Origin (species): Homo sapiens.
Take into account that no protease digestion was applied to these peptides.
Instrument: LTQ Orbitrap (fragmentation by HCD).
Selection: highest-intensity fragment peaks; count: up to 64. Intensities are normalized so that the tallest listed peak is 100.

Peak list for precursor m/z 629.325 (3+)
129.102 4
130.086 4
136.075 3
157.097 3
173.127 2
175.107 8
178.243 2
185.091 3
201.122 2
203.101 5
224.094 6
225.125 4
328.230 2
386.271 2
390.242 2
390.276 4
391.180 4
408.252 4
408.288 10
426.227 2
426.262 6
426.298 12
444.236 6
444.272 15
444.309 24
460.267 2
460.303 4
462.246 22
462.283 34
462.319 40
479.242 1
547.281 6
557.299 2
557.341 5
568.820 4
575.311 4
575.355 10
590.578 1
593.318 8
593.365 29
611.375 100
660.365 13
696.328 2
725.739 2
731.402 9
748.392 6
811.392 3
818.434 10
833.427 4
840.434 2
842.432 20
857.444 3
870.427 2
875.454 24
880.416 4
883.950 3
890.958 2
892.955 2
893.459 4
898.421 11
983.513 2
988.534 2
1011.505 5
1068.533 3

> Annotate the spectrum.
660.365 = y6 | 731.402 = y7 | 818.434 = y8 | 875.454 = y9 | 988.534 = y10 | 842.432 = y16(2+) | 892.955 = y17(2+) | 203.101 = b2 | 391.180 = b4 | 547.281 = b5 | 811.392 = b7 | 898.421 = b8 | 1011.505 = b9 | 1068.533 = b10 | 748.392 = b14(2+) | 840.434 = b16(2+) | 890.958 = b17(2+) | 857.444 = y9-H2O | 833.427 = y16-H2O(2+) | 883.950 = y17-H2O(2+) | 185.091 = b2-H2O | 880.416 = b8-H2O | 175.107 = a2 | 870.427 = a8 | 983.513 = a9 | 136.075 = imm Y

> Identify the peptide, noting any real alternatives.
TTSTRTYSLGSALRPSTS, 0.99

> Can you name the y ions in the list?
y6, y7, y8, y9, y10, y16 and y17.